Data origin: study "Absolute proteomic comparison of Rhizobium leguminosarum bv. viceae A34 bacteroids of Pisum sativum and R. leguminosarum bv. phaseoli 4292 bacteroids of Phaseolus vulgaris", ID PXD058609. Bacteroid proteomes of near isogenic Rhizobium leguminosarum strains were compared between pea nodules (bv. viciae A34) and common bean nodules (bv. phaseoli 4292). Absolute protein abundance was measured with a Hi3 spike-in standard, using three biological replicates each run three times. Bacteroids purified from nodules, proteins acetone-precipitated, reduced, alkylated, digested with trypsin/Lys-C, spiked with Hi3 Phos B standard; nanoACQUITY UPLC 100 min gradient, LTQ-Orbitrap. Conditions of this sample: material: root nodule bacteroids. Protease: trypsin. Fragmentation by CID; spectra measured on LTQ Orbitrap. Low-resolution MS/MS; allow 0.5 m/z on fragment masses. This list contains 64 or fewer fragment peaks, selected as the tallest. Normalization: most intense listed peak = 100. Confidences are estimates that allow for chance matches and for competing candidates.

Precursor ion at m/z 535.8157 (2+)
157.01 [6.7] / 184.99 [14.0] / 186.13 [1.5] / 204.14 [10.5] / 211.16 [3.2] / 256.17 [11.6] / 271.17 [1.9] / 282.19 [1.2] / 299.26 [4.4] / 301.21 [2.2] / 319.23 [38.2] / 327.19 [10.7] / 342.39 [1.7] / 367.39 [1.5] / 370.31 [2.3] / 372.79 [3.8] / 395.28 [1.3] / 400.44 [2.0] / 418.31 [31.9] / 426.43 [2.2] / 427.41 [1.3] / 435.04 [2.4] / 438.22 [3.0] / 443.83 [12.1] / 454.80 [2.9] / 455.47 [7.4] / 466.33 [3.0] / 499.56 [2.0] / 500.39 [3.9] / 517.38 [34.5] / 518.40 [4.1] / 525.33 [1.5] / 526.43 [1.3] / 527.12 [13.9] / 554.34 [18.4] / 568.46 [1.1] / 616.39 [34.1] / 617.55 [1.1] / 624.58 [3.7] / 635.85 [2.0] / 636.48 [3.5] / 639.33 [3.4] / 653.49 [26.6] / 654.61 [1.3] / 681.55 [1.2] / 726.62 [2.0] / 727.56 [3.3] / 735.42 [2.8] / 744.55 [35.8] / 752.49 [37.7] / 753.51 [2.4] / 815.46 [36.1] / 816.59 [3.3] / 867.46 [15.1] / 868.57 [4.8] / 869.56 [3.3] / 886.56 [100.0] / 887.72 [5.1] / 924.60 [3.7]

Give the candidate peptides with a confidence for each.
ALAAQVVVDGK
Certainty: near certain, 99%
Other candidates: none in contention

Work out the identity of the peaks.
886.56	y9
319.23	y3
752.49	b8
815.46	y8
744.55	y7
517.38	y5
616.39	y6
418.31	y4
653.49	b7
554.34	b6
867.46	b9
184.99	b2
527.12	p-H2O 2+
443.83	y9 2+
256.17	b3
327.19	b4
204.14	y2
887.72	y9 isotope
299.26	a4
518.40	y5 isotope
372.79	y7 2+
924.60	b10
636.48	b7-NH3
816.59	y8 isotope
438.22	b5-NH3
735.42	b8-NH3
753.51	b8 isotope
301.21	y3-H2O
654.61	b7 isotope
617.55	y6 isotope

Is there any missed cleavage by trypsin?
No site was missed.